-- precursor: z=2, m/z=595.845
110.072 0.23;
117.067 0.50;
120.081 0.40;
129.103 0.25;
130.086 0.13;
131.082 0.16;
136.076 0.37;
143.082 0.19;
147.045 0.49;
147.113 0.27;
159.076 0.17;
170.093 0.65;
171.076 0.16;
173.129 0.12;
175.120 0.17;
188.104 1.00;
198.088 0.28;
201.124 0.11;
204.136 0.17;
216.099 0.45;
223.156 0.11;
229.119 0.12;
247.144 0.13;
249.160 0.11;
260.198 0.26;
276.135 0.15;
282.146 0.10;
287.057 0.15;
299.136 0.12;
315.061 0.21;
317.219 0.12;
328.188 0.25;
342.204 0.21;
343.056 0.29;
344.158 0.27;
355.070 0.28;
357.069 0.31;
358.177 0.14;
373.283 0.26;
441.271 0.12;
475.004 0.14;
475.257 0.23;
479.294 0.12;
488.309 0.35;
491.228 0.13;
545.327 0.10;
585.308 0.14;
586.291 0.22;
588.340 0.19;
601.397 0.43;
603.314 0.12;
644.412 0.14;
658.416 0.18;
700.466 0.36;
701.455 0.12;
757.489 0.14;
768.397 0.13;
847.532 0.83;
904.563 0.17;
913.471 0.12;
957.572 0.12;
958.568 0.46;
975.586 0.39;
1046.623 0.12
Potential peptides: {"(+57.02)-SAQFVLDLLK": "highly likely, 85%"}
Mods: carbamidomethylation on the N-terminus
Chemical formula: C55H91N13O16
Bonds covered: 9 of 9
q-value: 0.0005
Measured neutral mass: 1189.675 Da
Peak assignments:
110.072 0.23 <?>;
117.067 0.50 <a1>;
120.081 0.40 <imm(F)>;
129.103 0.25 <y1-H2O>;
130.086 0.13 <y1-NH3>;
131.082 0.16 <?>;
136.076 0.37 <?>;
143.082 0.19 <?>;
147.045 0.49 <?>;
147.113 0.27 <y1>;
159.076 0.17 <?>;
170.093 0.65 <?>;
171.076 0.16 <?>;
173.129 0.12 <?>;
175.120 0.17 <?>;
188.104 1.00 <a2>;
198.088 0.28 <b2-H2O>;
201.124 0.11 <int. LD-CO>;
204.136 0.17 <?>;
216.099 0.45 <b2>;
223.156 0.11 <?>;
229.119 0.12 <int. LD>;
247.144 0.13 <int. FV>;
249.160 0.11 <?>;
260.198 0.26 <y2>;
276.135 0.15 <int. QF>;
282.146 0.10 <?>;
287.057 0.15 <?>;
299.136 0.12 <?>;
315.061 0.21 <?>;
317.219 0.12 <?>;
328.188 0.25 <int. VLD>;
342.204 0.21 <int. LDL>;
343.056 0.29 <?>;
344.158 0.27 <b3>;
355.070 0.28 <?>;
357.069 0.31 <?>;
358.177 0.14 <?>;
373.283 0.26 <y3>;
441.271 0.12 <int. VLDL>;
475.004 0.14 <?>;
475.257 0.23 <int. FVLD>;
479.294 0.12 <y8-H2O++>;
488.309 0.35 <y4>;
491.228 0.13 <b4>;
545.327 0.10 <?>;
585.308 0.14 <?>;
586.291 0.22 <?>;
588.340 0.19 <?>;
601.397 0.43 <y5>;
603.314 0.12 <?>;
644.412 0.14 <?>;
658.416 0.18 <?>;
700.466 0.36 <y6>;
701.455 0.12 <?>;
757.489 0.14 <?>;
768.397 0.13 <?>;
847.532 0.83 <y7>;
904.563 0.17 <?>;
913.471 0.12 <?>;
957.572 0.12 <y8-H2O>;
958.568 0.46 <y8-NH3>;
975.586 0.39 <y8>;
1046.623 0.12 <y9>

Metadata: Sampled organism(s): Arabidopsis thaliana. Sample details: strain: Col-0; extract: anti-FLAG immunoprecipitation of pupylated proteins. The protein sample was treated with trypsin for digestion. Instrument and fragmentation method: Orbitrap Fusion Lumos, HCD.